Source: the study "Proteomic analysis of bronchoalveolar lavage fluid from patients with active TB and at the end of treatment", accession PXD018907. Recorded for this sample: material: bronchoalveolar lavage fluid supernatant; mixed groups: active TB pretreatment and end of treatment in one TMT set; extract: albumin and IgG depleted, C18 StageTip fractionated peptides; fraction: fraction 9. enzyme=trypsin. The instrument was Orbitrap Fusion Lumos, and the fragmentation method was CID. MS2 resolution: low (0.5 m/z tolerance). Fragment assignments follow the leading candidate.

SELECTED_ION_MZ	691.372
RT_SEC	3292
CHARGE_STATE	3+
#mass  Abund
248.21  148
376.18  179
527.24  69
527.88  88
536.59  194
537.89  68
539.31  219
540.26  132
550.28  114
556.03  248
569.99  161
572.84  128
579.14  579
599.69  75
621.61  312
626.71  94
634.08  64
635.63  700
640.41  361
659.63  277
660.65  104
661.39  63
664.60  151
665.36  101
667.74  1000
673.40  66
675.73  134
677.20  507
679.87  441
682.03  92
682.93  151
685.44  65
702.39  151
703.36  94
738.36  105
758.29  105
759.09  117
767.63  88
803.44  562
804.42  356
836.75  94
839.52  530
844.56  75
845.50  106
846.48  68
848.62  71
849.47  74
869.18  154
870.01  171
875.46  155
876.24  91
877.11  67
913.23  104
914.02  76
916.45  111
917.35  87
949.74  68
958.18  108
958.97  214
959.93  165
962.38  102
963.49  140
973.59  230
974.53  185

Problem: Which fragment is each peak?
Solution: y1 376.18, y2 539.31, y3 702.39, y4 803.44, y5 916.45, y6 973.59, y7++ 556.03, y9++ 667.74, b4 738.36, b5 875.46, b6 962.38, b7++ 550.28, b8++ 579.14, b9++ 635.63, b11++ 767.63, b8-H2O++ 569.99, y4 isotope 804.42

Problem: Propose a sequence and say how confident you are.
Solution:
  [+229.1629]-PYTFHSHGITYYK[+229.1629] | 0.99

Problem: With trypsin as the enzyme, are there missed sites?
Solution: None were missed.

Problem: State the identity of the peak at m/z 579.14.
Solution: m/z 579.14, ion b8++, the first 8 residues (PYTFHSHG), charge 2+.